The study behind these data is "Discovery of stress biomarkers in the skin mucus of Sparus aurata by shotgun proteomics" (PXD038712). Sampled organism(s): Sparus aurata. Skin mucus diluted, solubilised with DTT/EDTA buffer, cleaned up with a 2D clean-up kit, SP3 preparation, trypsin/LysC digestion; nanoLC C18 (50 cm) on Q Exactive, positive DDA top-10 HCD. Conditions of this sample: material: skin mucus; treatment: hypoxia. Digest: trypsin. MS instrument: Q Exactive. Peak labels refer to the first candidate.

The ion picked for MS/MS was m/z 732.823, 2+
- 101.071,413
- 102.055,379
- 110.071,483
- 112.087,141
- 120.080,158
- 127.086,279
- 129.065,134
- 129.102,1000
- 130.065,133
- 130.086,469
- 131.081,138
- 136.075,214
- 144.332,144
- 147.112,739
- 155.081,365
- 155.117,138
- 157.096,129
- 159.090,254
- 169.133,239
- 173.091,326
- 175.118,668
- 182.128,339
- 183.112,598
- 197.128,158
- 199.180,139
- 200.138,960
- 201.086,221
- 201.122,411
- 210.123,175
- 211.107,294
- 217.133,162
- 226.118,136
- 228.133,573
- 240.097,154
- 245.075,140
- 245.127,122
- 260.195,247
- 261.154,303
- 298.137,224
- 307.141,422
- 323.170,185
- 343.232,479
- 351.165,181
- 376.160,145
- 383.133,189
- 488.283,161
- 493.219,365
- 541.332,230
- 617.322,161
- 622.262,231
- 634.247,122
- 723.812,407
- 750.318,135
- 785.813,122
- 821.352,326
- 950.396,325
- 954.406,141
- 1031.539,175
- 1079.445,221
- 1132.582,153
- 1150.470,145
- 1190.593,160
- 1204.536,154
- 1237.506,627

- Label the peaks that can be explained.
  y1 +K (147.11) | y2 +C(+57.02) (307.14) | y3 +W (493.22) | y4 +E (622.26) | y5 +Q (750.32) | y6 +A (821.35) | y7 +E (950.40) | y8 +E (1079.45) | y9 +A (1150.47) | y10 +S (1237.51) | b2 +QV (228.13) | y1-H2O (129.10) | y1-NH3 (130.09) | b2-H2O (210.12) | b2-NH3 (211.11) | b3-NH3 (298.14) | b9-H2O (954.41) | a1 (101.07) | a2 (200.14) | prec-H2O²⁺ (723.81) | internal AE-CO (173.09) | internal AE (201.09) | E immonium (102.06) | W immonium (159.09)

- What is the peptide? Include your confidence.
  QVSAEEAQEWC(+57.02)K
Confidence in the match: 0.99